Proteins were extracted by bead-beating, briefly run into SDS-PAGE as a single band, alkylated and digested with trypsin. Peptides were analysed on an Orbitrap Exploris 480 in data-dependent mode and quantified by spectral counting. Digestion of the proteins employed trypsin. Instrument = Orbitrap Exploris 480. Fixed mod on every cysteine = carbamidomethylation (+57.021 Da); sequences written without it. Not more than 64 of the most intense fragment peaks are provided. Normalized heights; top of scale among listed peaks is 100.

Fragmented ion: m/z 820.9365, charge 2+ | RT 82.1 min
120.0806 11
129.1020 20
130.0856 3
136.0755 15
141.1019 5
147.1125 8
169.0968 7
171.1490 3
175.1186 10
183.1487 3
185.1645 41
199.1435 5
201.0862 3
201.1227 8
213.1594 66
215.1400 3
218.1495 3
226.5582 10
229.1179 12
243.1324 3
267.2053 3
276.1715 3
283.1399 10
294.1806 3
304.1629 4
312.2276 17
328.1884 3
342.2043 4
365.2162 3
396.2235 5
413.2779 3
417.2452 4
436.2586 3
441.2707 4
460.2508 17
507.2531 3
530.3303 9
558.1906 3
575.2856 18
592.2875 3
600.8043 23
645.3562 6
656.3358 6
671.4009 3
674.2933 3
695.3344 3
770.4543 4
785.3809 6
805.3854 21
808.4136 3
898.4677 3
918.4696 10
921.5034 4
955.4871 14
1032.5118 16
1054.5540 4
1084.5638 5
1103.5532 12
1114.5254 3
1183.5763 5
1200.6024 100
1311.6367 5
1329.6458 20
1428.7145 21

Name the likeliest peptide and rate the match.
  IVVEPANICDIIER, 0.99

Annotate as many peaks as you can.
{"int(PA-CO)": 141.1019, "int(PA)": 169.0968, "int(VV-CO)": 171.1490, "y1": 175.1186, "a2": 185.1645, "int(VV)": 199.1435, "int(VE-CO)": 201.1227, "b2": 213.1594, "int(IE-CO)": 215.1400, "int(VE)": 229.1179, "int(IE)": 243.1324, "int(PAN)": 283.1399, "y2": 304.1629, "b3": 312.2276, "int(VVE)": 328.1884, "int(DII)": 342.2043, "int(PANI)": 396.2235, "a4": 413.2779, "y3": 417.2452, "b4": 441.2707, "y4": 530.3303, "y10-NH3++": 592.2875, "y10++": 600.8043, "y5": 645.3562, "y6": 805.3854, "y7": 918.4696, "y8": 1032.5118, "y9": 1103.5532, "y10-NH3": 1183.5763, "y10": 1200.6024, "y11-H2O": 1311.6367, "y11": 1329.6458, "y12": 1428.7145}
Likely co-fragmented peptide: FKNPAIVYMNNDVGLEGYAAFK (3+, m/z 821.08): y1 147.1125, b2 276.1715, y2 294.1806, y3 365.2162, y6 656.3358, b7 770.4543, y7 785.3809, y8 898.4677, y9 955.4871, y10 1054.5540